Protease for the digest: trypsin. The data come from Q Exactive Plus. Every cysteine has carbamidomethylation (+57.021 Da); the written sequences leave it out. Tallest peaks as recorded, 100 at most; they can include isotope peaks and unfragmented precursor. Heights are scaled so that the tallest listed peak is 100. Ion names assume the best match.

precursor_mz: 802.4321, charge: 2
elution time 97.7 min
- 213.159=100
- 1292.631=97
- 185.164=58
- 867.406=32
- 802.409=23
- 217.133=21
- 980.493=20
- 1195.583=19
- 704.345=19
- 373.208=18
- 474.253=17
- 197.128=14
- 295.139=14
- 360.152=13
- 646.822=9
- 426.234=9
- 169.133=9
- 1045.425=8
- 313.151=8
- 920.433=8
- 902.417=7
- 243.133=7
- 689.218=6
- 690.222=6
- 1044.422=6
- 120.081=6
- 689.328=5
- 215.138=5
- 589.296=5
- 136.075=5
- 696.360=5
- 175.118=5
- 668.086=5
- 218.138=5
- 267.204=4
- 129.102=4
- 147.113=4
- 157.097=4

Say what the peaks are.
129.102 = y(1)-H2O, 136.075 = imm(Y), 147.113 = y(1), 169.133 = internal-VP-CO, 185.164 = a(2), 197.128 = internal-VP, 213.159 = b(2), 295.139 = internal-PSQ-H2O, 313.151 = internal-PSQ, 373.208 = y(3), 426.234 = internal-PSQL, 474.253 = y(4), 589.296 = internal-PSQLY, 646.822 = y(11) 2+, 696.360 = y(12) 2+, 704.345 = y(6), 867.406 = y(7), 980.493 = y(8), 1195.583 = y(10), 1292.631 = y(11)

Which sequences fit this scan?
1. VLVPSQLYTETPEK: 99%

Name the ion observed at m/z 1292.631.
The peak at m/z 1292.631 is y(11): the last 11 residues (PSQLYTETPEK), charge 1+.